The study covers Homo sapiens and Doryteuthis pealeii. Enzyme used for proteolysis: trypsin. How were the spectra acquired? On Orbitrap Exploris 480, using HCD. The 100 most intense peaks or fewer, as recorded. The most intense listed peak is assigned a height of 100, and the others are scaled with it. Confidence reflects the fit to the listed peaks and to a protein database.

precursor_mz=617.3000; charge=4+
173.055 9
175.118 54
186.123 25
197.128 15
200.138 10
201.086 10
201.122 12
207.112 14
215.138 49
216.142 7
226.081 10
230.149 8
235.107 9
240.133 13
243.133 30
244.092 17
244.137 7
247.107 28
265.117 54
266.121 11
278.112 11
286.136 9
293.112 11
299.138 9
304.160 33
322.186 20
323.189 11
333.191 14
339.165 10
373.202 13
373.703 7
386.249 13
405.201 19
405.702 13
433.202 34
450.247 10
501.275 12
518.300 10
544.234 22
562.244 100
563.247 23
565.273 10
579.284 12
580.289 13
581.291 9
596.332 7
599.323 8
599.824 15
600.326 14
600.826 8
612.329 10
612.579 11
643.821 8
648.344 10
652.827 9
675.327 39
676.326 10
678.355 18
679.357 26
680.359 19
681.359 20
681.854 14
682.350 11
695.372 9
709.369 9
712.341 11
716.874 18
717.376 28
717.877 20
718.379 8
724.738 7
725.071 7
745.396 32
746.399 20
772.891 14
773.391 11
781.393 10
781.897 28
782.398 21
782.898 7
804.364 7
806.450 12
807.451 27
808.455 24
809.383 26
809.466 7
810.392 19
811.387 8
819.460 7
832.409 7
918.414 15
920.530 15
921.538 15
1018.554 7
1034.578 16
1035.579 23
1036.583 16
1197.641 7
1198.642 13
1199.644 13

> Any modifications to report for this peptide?
Yes, it carries oxidation on M10.

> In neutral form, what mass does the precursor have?
(m/z − 1.00728) × 4 = 2465.171 Da.

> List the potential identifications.
EINEKSTKIM[Oxidation]NIMNELEEER [very high, 98%]

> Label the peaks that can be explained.
y1	175.12
a2	215.14
a2 13C	216.14
b2	243.13
b2 13C	244.14
y2	304.16
b3-H2O	339.17
y3	433.20
y4-H2O	544.23
y4	562.24
y4 13C	563.25
b11-H2O^2+	643.82
b11^2+	652.83
y5	675.33
y5 13C	676.33
b12^2+	709.37
y6	804.36
y7	918.41